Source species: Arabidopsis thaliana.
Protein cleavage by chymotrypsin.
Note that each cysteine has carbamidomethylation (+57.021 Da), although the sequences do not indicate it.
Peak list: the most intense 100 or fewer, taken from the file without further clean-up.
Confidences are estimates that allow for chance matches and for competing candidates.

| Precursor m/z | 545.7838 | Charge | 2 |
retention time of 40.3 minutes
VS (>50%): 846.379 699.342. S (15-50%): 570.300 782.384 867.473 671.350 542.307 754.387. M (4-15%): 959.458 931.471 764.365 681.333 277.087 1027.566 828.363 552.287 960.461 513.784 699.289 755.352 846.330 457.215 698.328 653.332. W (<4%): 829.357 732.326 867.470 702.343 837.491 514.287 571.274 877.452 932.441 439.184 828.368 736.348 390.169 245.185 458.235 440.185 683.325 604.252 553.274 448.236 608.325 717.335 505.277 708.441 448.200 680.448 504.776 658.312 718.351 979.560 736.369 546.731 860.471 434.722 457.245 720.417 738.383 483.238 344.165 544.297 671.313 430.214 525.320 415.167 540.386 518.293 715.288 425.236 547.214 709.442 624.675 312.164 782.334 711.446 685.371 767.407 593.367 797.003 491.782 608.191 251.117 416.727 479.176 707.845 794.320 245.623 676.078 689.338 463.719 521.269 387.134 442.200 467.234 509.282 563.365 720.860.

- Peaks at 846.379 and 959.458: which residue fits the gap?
  Gap: 113.079 | Match: leucine or isoleucine (L/I) | Residue mass: 113.084

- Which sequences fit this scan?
  ERNGLEM(ox)IL 99%

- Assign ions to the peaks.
  y(2) (245.185); y(4) (521.269); b(4) (457.215); b(5) (570.300); b(6) (699.342); b(7) (846.379); b(8) (959.458); b(5)-18 (552.287); b(5)-17 (553.274); b(6)-18 (681.333); b(7)-64 (782.384); b(7)-18 (828.368); a(5) (542.307); a(6) (671.350); a(8) (931.471); precursor-64^2 (513.784); int. EM(ox) (277.087); int. LEM(ox) (390.169); precursor-64^2 isotope (514.287); b(8) isotope (960.461)

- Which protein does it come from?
  Serine/threonine-protein phosphatase BSU1 (BSU1, Q9LR78), residues 696 to 704; the same sequence is also encoded elsewhere (other genes: 2).

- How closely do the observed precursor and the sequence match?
  The error is +3.8 ppm relative to the theoretical m/z of 545.7817.

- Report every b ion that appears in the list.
  b4, b5, b6, b7 and b8.

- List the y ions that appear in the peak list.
  y2 and y4.